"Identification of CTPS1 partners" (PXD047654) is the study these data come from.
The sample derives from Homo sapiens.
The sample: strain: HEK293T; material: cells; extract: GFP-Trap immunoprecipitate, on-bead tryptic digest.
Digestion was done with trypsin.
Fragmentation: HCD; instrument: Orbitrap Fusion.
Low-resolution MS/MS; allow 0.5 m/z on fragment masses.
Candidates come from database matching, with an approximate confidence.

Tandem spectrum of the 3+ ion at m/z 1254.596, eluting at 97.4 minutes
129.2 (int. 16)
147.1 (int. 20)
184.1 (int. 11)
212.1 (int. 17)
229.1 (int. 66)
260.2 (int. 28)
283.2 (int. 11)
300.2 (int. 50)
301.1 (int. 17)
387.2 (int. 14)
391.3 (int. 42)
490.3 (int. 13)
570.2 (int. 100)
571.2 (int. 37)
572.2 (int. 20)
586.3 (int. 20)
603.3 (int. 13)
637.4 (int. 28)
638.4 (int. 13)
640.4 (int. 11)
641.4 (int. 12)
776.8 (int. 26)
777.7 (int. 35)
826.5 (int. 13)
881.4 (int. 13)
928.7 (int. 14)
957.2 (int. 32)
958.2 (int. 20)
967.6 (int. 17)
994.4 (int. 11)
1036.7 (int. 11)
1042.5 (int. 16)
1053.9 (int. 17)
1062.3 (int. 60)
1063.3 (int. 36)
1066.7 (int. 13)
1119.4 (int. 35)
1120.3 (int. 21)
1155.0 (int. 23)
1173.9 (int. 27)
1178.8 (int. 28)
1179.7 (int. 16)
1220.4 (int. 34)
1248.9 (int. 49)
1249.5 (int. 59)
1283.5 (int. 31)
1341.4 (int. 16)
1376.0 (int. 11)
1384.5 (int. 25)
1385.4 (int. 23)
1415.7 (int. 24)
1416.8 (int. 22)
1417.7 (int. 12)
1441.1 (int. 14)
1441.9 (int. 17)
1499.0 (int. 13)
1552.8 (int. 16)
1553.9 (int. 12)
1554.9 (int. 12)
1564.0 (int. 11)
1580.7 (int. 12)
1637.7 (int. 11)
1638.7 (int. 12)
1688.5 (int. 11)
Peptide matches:
1. NNASTDYDLSDKSIN[Deamidated]PLGGFVHYGEVTNDFVMLK: 60%
Fragment ions: [(147.1, "y1"), (260.2, "y2"), (391.3, "y3"), (490.3, "y4"), (637.4, "y5"), (967.6, "y8"), (1066.7, "y9"), (1415.7, "y12"), (1552.8, "y13"), (776.8, "y13^2+"), (826.5, "y14^2+"), (928.7, "y16^2+"), (957.2, "y17^2+"), (1062.3, "y19^2+"), (1119.4, "y20^2+"), (1283.5, "y23^2+"), (1341.4, "y24^2+"), (1384.5, "y25^2+"), (1441.1, "y26^2+"), (1499.0, "y27^2+"), (1580.7, "y28^2+"), (1637.7, "y29^2+"), (1688.5, "y30^2+"), (1155.0, "y31^3+"), (1178.8, "y32^3+"), (229.1, "b2"), (300.2, "b3"), (387.2, "b4"), (603.3, "b6"), (881.4, "b8"), (994.4, "b9"), (1173.9, "b22^2+"), (1042.5, "b29^3+"), (129.2, "y1-H2O"), (212.1, "b2-NH3"), (283.2, "b3-NH3"), (1248.9, "prec-H2O^3+"), (638.4, "y5 13C"), (1416.8, "y12 13C"), (1553.9, "y13 13C")]